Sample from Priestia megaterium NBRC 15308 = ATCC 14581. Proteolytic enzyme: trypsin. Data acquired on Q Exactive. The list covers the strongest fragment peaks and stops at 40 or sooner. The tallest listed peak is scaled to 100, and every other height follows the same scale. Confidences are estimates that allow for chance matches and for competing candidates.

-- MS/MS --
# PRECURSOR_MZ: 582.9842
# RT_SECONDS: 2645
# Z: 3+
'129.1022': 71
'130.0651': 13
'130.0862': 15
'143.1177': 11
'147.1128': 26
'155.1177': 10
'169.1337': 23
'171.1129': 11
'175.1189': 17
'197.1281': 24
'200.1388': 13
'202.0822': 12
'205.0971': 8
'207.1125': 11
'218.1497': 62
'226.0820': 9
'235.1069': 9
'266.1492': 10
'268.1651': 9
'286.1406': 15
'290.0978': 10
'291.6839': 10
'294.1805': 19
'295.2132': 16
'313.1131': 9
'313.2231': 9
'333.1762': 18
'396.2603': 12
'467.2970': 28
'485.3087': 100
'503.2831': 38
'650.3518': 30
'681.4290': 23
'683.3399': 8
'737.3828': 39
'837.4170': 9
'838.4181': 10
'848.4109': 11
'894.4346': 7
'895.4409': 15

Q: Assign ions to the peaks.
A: y1 +K 147.1128; y2 +A 218.1497; y3 +D 333.1762; y5 +GL 503.2831; y6 +F 650.3518; y7 +S 737.3828; b2 +KA 200.1388; b3 +L 313.2231; b5 +TA 485.3087; b6²⁺ +P 291.6839; b7 +V 681.4290; y1-H2O 129.1022; y1-NH3 130.0862; y8-NH3 848.4109; b3-H2O 295.2132; b4-H2O 396.2603; b5-H2O 467.2970; GL-CO internal 143.1177; PV-CO internal 169.1337; GL internal 171.1129; PV internal 197.1281; SN internal 202.0822; FG internal 205.0971; SF-CO internal 207.1125; SF internal 235.1069; APV internal 268.1651; GLD internal 286.1406

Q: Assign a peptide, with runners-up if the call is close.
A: KALTAPVSNQSFGLDAK
Chance of being right: 0.99
Lower-ranked matches: nothing close